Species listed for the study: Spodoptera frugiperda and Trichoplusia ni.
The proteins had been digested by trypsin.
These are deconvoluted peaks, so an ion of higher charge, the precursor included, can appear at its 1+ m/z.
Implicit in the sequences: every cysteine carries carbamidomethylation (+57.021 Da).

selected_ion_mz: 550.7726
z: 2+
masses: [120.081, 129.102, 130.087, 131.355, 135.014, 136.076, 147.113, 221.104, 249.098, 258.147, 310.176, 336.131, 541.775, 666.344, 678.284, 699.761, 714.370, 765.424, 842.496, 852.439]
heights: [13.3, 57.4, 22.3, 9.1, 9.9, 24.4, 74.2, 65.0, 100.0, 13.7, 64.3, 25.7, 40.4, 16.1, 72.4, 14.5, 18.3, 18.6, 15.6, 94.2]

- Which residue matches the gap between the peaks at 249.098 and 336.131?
  Gap of 87.033 observed, consistent with residue mass 87.032 for serine (S).

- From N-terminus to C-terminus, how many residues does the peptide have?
  9 residues long.

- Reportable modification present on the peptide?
  Yes, record cyclisation to pyroglutamate on the N-terminus.

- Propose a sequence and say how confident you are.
  [-17.0265]-QHSVDQIYK
Match confidence: high, 99%

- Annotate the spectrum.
  b2 at 249.098, y7 at 852.439, y1 at 147.113, b6 at 678.284, a2 at 221.104, y2 at 310.176, y1-18 at 129.102, parent-18^2 at 541.775, b3 at 336.131, imm(Y) at 136.076, y1-17 at 130.087, y6 at 765.424, y5 at 666.344

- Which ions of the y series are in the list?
  y1, y2, y5, y6 and y7.

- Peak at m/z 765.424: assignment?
  The signal at m/z 765.424 is annotated y6: the last 6 residues (VDQIYK), charge 1+.